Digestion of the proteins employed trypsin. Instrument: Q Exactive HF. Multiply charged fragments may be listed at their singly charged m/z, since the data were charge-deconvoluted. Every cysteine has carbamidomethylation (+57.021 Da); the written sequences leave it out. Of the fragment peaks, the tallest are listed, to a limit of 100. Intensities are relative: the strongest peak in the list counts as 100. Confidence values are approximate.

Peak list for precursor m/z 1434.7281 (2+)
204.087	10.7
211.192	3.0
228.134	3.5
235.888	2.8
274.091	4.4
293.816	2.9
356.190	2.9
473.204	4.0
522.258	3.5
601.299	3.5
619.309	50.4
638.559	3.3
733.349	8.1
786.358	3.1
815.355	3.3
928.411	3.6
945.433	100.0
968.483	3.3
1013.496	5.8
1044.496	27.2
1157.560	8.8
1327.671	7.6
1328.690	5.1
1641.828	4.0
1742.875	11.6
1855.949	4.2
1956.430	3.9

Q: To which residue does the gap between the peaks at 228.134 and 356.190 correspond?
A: The spacing of 128.056 matches glutamine (Q), whose residue mass is 128.059.

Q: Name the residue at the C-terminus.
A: Lysine, symbol K.

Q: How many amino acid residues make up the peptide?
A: It contains 25 residues.

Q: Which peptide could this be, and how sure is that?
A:
1. NIQVDESNILTWQGLIVPDNPPYDK | 0.99

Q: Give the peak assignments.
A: 945.433 y(8), 619.309 y(5), 1044.496 y(9), 1742.875 y(15), 733.349 y(6), 1327.671 y(12), 1013.496 b(9), 1855.949 y(16), 1641.828 y(14), 473.204 PPYD internal, 928.411 y(8)-NH3, 522.258 y(4), 228.134 b(2), 601.299 y(5)-H2O, 786.358 b(7), 356.190 b(3)

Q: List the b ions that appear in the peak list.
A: b2, b3, b7 and b9.

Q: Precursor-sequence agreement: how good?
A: Theoretical m/z = 1434.7243, thus error = +2.6 ppm.